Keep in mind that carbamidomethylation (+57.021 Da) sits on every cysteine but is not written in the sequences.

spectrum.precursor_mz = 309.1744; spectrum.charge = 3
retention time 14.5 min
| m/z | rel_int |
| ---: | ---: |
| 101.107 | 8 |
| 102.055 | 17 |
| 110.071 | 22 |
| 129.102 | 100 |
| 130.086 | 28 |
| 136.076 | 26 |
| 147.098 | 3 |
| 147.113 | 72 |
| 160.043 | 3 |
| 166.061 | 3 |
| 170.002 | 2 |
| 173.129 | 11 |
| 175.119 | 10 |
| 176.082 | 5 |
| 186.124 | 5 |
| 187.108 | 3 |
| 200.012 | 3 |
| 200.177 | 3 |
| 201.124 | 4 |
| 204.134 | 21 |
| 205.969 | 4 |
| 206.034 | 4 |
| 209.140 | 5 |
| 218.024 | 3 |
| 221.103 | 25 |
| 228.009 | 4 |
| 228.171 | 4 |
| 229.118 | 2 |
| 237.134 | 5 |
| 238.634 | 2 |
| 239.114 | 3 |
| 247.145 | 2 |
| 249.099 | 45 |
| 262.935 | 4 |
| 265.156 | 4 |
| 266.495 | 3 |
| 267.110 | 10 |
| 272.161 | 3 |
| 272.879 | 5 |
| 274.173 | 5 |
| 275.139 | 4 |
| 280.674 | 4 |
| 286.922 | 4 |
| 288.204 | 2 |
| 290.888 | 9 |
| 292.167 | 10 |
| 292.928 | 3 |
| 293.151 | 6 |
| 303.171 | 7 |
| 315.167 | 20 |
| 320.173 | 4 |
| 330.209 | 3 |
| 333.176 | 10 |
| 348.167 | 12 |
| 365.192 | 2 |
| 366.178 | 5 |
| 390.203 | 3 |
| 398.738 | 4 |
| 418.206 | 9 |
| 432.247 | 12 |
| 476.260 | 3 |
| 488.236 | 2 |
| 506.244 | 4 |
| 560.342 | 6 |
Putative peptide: EHVKVEGK
Assignment confidence: 99%
Theoretical neutral mass: 924.5029 Da | Precursor mass error: -1.6 ppm | Cleavages seen: 7 of 7 | Neutral mass: 924.501 Da | Order taken from the database: none
Assignments: Imm-K at 101.107; a1+ at 102.055; Imm-H at 110.071; y1-H2O+ at 129.102; y1-NH3+ at 130.086; y1+ at 147.113; y2-H2O+ at 186.124; y2-NH3+ at 187.108; int(VK-CO) at 200.177; int(VE-CO) at 201.124; y2+ at 204.134; int(HV-CO) at 209.140; int(VK) at 228.171; int(VE) at 229.118; int(HV) at 237.134; b4-H2O++ at 238.634; a2+ at 239.114; b2-H2O+ at 249.099; b2+ at 267.110; y5-NH3++ at 272.161; y5++ at 280.674; precursor-H2O+++ at 303.171; y3-H2O+ at 315.167; y6++ at 330.209; y3+ at 333.176; b3-H2O+ at 348.167; b3+ at 366.178; b7++ at 390.203; y7++ at 398.738; y4+ at 432.247; b4-H2O+ at 476.260; y5+ at 560.342

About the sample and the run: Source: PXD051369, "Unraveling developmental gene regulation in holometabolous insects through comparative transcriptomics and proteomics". In terms of species, the sample is from Bombyx mori. Recorded for this sample: material: whole animal; time: egg, freshly laid (white); stage: egg. Proteolysis was carried out with trypsin. Data were collected with HCD fragmentation on Orbitrap Exploris 480.